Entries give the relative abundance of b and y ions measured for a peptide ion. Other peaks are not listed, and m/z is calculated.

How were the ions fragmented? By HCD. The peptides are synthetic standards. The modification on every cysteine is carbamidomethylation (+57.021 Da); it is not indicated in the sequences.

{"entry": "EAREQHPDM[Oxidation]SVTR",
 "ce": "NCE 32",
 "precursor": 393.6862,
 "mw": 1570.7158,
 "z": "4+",
 "Mz": [175.1190, 276.1666, 375.2350, 376.1777, 462.2671, 482.2176, 486.2307, 555.7353, 599.2513, 614.2892, 751.3482],
 "relInt": [210, 999, 150, 50, 150, 350, 20, 70, 20, 80, 190],
 "label": ["y1", "y2", "y3", "b6(2+)", "y4", "b8(2+)", "b4", "b9(2+)", "b10(2+)", "b5", "b6"]}

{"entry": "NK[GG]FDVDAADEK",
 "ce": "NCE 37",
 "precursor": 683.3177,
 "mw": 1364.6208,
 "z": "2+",
 "Mz": [147.1128, 276.1554, 357.1881, 391.1823, 462.2195, 504.2565, 533.2566, 648.2835, 747.3519, 862.3788, 1009.4473],
 "relInt": [480, 759, 599, 739, 549, 160, 779, 749, 549, 749, 999],
 "label": ["y1", "y2", "b2", "y3", "y4", "b3", "y5", "y6", "y7", "y8", "y9"]}

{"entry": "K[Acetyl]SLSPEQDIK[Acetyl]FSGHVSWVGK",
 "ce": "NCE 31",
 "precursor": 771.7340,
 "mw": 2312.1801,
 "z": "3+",
 "Mz": [147.1128, 204.1343, 258.1448, 303.2027, 371.2289, 406.7243, 458.2609, 489.2820, 576.3140, 637.3380, 675.3824, 693.8801, 751.3803, 812.4413, 815.4229, 869.4628, 879.9441, 927.4418, 928.4705, 956.4948, 971.9865, 1028.5286, 1040.5259, 1072.0446, 1103.5632, 1273.6688, 1386.7528, 1501.7798],
 "relInt": [230, 500, 839, 280, 529, 30, 360, 140, 350, 60, 190, 40, 40, 130, 210, 270, 60, 70, 999, 470, 430, 170, 50, 50, 559, 519, 150, 180],
 "label": ["y1", "y2", "b2", "y3", "b3", "y7(2+)", "b4", "y4", "y5", "y11(2+)", "y6", "y12(2+)", "b13(2+)", "y7", "y14(2+)", "y8", "y15(2+)", "b8", "y16(2+)", "y9", "y17(2+)", "y18(2+)", "b9", "y19(2+)", "y10", "y11", "y12", "y13"]}

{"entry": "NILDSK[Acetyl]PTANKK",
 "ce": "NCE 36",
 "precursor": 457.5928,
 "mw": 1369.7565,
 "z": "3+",
 "Mz": [147.1128, 228.1343, 275.2078, 329.6978, 341.2183, 389.2507, 414.7505, 456.2453, 458.2665, 460.2878, 515.7800, 561.3355, 572.3220, 658.3882, 828.4938, 915.5258, 1030.5527],
 "relInt": [60, 170, 80, 60, 40, 80, 50, 30, 50, 120, 70, 120, 40, 999, 40, 80, 60],
 "label": ["y1", "b2", "y2", "y6(2+)", "b3", "y3", "y7(2+)", "b4", "y8(2+)", "y4", "y9(2+)", "y5", "y10(2+)", "y6", "y7", "y8", "y9"]}

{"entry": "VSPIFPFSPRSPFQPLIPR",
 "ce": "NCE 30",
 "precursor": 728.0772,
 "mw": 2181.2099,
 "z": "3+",
 "Mz": [187.1077, 272.1717, 397.2445, 544.3130, 595.3926, 654.3828, 697.8988, 771.4330, 819.9594, 893.4936, 950.0356, 998.5620, 1042.0780],
 "relInt": [30, 20, 20, 20, 40, 30, 40, 60, 999, 549, 80, 160, 20],
 "label": ["b2", "y2", "b4", "b5", "y5", "y11(2+)", "y12(2+)", "y13(2+)", "y14(2+)", "y15(2+)", "y16(2+)", "y17(2+)", "y18(2+)"]}